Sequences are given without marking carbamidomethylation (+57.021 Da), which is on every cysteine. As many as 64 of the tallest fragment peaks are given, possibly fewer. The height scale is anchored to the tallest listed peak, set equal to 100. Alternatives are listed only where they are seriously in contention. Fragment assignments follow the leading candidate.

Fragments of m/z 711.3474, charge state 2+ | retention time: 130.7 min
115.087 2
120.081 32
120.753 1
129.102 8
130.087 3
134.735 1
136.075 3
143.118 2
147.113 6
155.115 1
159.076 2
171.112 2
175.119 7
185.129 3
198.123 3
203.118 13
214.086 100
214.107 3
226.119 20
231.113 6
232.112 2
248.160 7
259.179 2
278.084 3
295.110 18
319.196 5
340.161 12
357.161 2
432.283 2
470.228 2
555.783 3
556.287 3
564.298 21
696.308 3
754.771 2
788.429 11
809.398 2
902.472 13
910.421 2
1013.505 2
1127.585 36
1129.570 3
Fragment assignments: imm(F) 120.081, y1-H2O+ 129.102, y1-NH3+ 130.087, y1+ 147.113, internal-IA 185.129, internal-PQ-CO 198.123, internal-PQ 226.119, b2-CH4SO+ 231.113, y2+ 248.160, b2+ 295.110, y3+ 319.196, internal-PQN 340.161, y4+ 432.283, y10-NH3++ 555.783, y10-NH3++ isotope 556.287, y10++ 564.298, internal-PQNPCV 696.308, y7+ 788.429, y8+ 902.472, y9-NH3+ 1013.505, y10+ 1127.585
Top candidate: FM(ox)PQNPCVIATK, 99%
PTMs: oxidation on M2
Bonds covered: 7 of 11
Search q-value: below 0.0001
Measured neutral mass: 1420.680 Da

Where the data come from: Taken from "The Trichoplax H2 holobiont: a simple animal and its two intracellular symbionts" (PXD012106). Sample: Trichoplax sp. H2. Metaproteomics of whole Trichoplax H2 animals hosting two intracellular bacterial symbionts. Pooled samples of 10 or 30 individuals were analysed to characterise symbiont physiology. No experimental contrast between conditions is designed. Conditions of this sample: material: whole animals. The sample was digested using trypsin. Fragmentation: HCD; instrument: Q Exactive.